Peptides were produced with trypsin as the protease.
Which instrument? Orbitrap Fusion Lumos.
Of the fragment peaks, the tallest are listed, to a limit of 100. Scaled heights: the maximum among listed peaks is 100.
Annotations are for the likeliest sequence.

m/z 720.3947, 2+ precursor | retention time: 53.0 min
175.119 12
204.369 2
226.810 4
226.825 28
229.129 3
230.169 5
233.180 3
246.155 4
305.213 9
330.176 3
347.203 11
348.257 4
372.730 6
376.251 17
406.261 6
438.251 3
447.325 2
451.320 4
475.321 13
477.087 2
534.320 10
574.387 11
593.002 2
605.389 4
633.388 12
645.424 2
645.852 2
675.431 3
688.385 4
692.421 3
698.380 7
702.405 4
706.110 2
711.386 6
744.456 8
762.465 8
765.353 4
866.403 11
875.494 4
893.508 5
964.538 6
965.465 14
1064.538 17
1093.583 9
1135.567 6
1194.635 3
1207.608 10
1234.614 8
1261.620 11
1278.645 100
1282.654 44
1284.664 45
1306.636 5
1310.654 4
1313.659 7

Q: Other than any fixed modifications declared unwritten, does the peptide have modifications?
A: Yes, specifically a TMTpro tag on the N-terminus.

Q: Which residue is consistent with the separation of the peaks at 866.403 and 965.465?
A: Measured gap 99.062 versus residue mass 99.068: a match to valine (V).

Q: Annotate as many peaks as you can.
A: 175.119 y1, 229.129 y2-NH3, 246.155 y2, 305.213 whole tag, 330.176 y3-NH3, 347.203 y3, 348.257 a1, 376.251 b1, 447.325 a2, 475.321 b2, 574.387 b3, 675.431 b4, 711.386 prec-H2O²⁺, 744.456 b5-H2O, 762.465 b5, 765.353 y7, 866.403 y8, 875.494 b6-H2O, 893.508 b6, 964.538 b7, 965.465 y9, 1064.538 y10, 1093.583 b8, 1194.635 b9

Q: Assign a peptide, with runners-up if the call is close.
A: (tmtpro)-AVVTSMAETAR
Probability: 99%